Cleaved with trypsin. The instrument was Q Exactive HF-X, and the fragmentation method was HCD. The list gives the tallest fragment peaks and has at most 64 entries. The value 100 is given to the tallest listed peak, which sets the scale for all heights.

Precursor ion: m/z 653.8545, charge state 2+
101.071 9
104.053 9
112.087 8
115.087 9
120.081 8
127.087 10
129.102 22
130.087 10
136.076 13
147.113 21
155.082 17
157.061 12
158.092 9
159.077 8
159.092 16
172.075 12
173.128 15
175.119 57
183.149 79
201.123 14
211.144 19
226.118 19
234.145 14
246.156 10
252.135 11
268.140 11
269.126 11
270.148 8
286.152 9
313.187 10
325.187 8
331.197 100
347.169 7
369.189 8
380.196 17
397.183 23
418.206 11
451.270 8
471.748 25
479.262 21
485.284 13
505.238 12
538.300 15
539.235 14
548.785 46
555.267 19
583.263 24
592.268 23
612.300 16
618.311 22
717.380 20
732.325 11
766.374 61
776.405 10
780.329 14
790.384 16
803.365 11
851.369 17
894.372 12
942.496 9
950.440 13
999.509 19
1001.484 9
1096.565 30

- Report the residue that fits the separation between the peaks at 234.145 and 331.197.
  A difference of 97.052 is observed; it matches proline (P), residue mass 97.053.

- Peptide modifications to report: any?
  No, none.

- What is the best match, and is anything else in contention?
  {"PIPGPQVTADPSK": "99%"}

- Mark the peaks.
  101.071 is Imm-Q, 129.102 is y1-H2O, 130.087 is y1-NH3, 147.113 is y1, 183.149 is a2, 211.144 is b2, 234.145 is y2, 252.135 is int PGP, 313.187 is y3-H2O, 325.187 is int PQV, 331.197 is y3, 471.748 is y9++, 479.262 is int PGPQV, 548.785 is y11++, 612.300 is int PQVTAD, 618.311 is y6, 717.380 is y7, 942.496 is y9, 999.509 is y10, 1096.565 is y11

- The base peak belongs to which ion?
  m/z 331.197 is identified as y3, representing the last 3 residues (PSK), charge 1+.

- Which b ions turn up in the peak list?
  b2.

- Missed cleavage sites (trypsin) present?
  Zero missed sites.

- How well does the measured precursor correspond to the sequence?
  Compared with the calculated m/z (653.8537), the error amounts to +1.2 ppm.